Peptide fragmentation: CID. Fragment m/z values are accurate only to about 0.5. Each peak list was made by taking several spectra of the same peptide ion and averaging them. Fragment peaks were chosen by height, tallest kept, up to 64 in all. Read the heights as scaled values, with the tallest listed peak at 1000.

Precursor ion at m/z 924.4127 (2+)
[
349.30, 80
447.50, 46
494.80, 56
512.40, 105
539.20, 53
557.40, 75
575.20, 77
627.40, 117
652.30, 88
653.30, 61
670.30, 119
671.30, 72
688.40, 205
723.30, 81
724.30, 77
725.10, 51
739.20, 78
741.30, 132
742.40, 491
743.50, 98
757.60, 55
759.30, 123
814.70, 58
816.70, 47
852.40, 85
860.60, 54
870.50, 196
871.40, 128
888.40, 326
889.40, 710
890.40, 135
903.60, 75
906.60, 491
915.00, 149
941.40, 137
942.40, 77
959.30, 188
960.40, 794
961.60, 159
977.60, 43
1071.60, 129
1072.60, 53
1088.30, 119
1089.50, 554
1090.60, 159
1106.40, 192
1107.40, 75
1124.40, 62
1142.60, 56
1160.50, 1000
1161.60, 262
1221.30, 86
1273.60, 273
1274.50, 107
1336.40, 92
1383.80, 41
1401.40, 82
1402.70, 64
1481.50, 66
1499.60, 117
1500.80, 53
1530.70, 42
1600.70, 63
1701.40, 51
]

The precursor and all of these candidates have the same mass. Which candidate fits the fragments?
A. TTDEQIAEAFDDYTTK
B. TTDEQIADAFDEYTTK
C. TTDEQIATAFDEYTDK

Final answer: A, TTDEQIAEAFDDYTTK.

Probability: 0.99
Identified fragments:
349.30: y3 +TTK
512.40: y4 +Y
627.40: y5 +D
742.40: y6 +D
889.40: y7 +F
960.40: y8 +A
1089.50: y9 +E
1160.50: y10 +A
1273.60: y11 +I
1530.70: y13 +EQ
575.20: b5
688.40: b6 +I
759.30: b7 +A
888.40: b8 +E
959.30: b9 +A
1106.40: b10 +F
1499.60: b13 +DDY
1600.70: b14 +T
1142.60: y10-H2O
670.30: b6-H2O
741.30: b7-H2O
870.50: b8-H2O
941.40: b9-H2O
1481.50: b13-H2O
743.50: y6 iso1
890.40: y7 iso1
961.60: y8 iso1
1090.60: y9 iso1
1107.40: b10 iso1
1161.60: y10 iso1
1274.50: y11 iso1